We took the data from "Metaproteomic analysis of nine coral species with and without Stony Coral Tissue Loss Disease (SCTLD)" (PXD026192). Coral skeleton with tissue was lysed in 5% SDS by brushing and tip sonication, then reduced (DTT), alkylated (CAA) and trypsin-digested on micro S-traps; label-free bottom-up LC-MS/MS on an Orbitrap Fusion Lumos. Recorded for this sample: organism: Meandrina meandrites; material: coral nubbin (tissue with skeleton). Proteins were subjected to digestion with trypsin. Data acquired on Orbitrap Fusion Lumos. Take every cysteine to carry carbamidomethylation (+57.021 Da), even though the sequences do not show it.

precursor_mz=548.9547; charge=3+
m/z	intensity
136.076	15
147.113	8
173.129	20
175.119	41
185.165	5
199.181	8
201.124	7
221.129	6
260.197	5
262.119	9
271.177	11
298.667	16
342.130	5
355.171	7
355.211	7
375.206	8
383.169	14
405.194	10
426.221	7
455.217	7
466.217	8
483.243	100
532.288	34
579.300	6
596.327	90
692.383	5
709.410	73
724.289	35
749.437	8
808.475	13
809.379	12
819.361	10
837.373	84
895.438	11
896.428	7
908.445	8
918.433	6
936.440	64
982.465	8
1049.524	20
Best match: GSTHPDELVLLGNHR (prob. 99%)
Modified residues: none
Formula: C70H113N23O23
Theoretical neutral mass: 1643.8380 Da
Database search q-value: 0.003
Termini: one end was not made by the enzyme
Peaks accounted for:
175.119,y1
298.667,y5++
342.130,int. PDE
355.171,a4
355.211,y6++
383.169,b4
426.221,y3
455.217,int. PDEL
466.217,y4-NH3
483.243,y4
579.300,y5-NH3
596.327,y5
692.383,y6-NH3
709.410,y6
724.289,b7
808.475,y7
809.379,a8
819.361,b8-H2O
837.373,b8
908.445,a9
918.433,b9-H2O
936.440,b9
1049.524,b10